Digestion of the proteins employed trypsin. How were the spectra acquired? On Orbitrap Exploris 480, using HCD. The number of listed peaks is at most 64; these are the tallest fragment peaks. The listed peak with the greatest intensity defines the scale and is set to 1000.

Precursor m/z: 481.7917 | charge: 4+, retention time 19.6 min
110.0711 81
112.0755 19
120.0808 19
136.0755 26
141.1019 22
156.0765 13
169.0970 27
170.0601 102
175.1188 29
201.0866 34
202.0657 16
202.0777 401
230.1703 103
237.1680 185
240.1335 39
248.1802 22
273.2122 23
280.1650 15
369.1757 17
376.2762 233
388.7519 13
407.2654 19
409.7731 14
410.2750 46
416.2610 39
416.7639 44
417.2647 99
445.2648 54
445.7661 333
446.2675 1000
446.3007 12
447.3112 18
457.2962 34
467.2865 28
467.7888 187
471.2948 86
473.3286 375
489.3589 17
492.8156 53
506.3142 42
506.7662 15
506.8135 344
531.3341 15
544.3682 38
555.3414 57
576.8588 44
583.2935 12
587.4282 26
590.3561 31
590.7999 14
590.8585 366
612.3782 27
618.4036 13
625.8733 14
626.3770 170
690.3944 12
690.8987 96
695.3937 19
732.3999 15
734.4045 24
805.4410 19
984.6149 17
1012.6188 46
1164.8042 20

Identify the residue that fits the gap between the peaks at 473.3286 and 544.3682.
Taking the difference yields 71.0396, in agreement with alanine (A), residue mass 71.0371.

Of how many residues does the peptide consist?
13 residues.

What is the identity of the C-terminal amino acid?
That is lysine (K).

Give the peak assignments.
y1 at 376.2762, y2 at 473.3286, y2++ at 237.1680, y3 at 544.3682, b1 at 587.4282, b3++ at 407.2654, b5++ at 471.2948, b6 at 1012.6188, b6++ at 506.8135, b7++ at 555.3414, b8++ at 590.8585, b9++ at 626.3770, b10++ at 690.8987, int. AAP at 240.1335, int. PAAE at 369.1757, cleaved tag at 230.1703

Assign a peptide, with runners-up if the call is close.
(tmt)-K(tmt)PEGAAPAAEAPK(tmt) 99%

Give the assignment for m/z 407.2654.
The identity of the m/z 407.2654 peak is b3++: the first 3 residues (KPE), charge 2+.

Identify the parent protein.
Dihydrolipoyllysine-residue succinyltransferase component of 2-oxoglutarate dehydrogenase complex (AOB46_13240, A0A0N0ZWC3, Chryseobacterium indologenes), residues 82 to 94 (other genes whose proteins hold it: 1).